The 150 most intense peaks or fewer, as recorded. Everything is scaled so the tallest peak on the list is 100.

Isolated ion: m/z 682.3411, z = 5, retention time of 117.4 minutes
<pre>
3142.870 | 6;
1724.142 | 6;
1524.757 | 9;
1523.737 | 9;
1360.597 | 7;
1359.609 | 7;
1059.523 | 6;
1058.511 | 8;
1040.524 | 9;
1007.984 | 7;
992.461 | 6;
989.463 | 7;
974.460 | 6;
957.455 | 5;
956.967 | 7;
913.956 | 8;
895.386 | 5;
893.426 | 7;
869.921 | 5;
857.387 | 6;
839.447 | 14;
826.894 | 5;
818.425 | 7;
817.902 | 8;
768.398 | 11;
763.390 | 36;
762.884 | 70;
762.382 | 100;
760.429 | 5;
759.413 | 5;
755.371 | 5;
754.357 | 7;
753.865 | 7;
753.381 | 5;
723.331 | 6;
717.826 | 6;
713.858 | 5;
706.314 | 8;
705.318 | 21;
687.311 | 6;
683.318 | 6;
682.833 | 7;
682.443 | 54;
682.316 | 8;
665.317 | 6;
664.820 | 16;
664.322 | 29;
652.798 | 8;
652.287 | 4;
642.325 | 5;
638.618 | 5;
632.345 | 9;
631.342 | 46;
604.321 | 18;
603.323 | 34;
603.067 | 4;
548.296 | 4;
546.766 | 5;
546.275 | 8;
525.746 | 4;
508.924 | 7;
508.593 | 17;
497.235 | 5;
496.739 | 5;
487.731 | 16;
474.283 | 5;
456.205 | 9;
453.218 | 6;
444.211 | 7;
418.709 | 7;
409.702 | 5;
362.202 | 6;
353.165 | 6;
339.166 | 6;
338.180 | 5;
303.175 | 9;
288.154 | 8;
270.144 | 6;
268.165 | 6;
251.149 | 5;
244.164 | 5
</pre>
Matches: {"QSSGLYSLSSVVSVTSSSQPVTC(+71.04)NVAHPATNTK": "35%"}
Peak assignments: int PAT 270.144, int SLS 288.154, y3 362.202, b5-NH3 456.205, y14(3+) 508.593, y14(3+) iso1 508.924, y6 631.342, y6 iso1 632.345, y12(2+) 664.322, y12(2+) iso1 664.820, y12(2+) iso2 665.317, b7-H2O 705.318, y13(2+) 713.858, b7 723.331, y14-H2O(2+) 753.381, y14-NH3(2+) 753.865, y14(2+) 762.382, y14(2+) iso1 762.884, y14(2+) iso2 763.390, y7 768.398, y15-NH3(2+) 817.902, y8 839.447, y16(2+) 869.921, y18(2+) 956.967, b10-H2O 992.461, y14 1523.737

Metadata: Organism of origin: Mus musculus. Experimental condition: strain: Pkd1 flox/flox; Pax8rtTA; TetOCre; material: primary kidney cell culture; extract: anti-Anks3 immunoprecipitate, 75 kDa gel band. Digestion protease: trypsin. Spectra were acquired on Q Exactive Plus.